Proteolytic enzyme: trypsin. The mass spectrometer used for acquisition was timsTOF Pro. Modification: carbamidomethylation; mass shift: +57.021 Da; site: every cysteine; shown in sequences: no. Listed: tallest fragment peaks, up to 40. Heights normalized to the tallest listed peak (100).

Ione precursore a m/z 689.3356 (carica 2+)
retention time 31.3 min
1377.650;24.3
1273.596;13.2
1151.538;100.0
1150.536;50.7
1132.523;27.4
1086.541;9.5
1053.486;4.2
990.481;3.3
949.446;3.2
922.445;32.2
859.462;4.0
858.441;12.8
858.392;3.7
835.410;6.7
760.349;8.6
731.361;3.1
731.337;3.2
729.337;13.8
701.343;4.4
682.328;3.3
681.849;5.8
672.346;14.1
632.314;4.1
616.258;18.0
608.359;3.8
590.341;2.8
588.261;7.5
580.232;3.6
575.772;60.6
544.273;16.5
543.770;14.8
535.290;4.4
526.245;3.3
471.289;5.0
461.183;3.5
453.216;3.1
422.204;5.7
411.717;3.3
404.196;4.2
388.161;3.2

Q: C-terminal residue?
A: K, lysine.

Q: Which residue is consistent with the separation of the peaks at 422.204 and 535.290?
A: A residue mass of 113.084, that of leucine or isoleucine (L/I), matches the observed gap of 113.086.

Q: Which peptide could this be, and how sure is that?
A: NIPMSYHIQM[Oxidation]K [firm]

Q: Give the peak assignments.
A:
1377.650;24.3 ?
1273.596;13.2 ?
1151.538;100.0 ?
1150.536;50.7 y9
1132.523;27.4 y9-H2O
1086.541;9.5 y9-CH4SO
1053.486;4.2 y8
990.481;3.3 ?
949.446;3.2 ?
922.445;32.2 y7
859.462;4.0 ?
858.441;12.8 y7-CH4SO
858.392;3.7 ?
835.410;6.7 y6
760.349;8.6 ?
731.361;3.1 ?
731.337;3.2 ?
729.337;13.8 int. PMSYHI
701.343;4.4 ?
682.328;3.3 ?
681.849;5.8 ?
672.346;14.1 y5
632.314;4.1 y10(2+)
616.258;18.0 ?
608.359;3.8 ?
590.341;2.8 ?
588.261;7.5 ?
580.232;3.6 ?
575.772;60.6 y9(2+)
544.273;16.5 y9-CH4SO(2+)+i
543.770;14.8 y9-CH4SO(2+)
535.290;4.4 y4
526.245;3.3 int. HIQM[Oxidation]
471.289;5.0 y4-CH4SO
461.183;3.5 ?
453.216;3.1 y7-NH3(2+)
422.204;5.7 y3
411.717;3.3 ?
404.196;4.2 y3-H2O
388.161;3.2 int. SYH

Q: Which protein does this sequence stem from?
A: Alpha-2-macroglobulin-like isoform X1 (LOC113058412, A0A6P6LBY7, Carassius auratus), residues 1396 to 1406.

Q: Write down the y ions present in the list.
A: y3, y4, y5, y6, y7, y8, y9 and y10.

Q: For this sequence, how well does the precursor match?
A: Theory gives m/z 689.3363; the error is then -1.0 ppm.

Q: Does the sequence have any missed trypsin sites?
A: None were missed.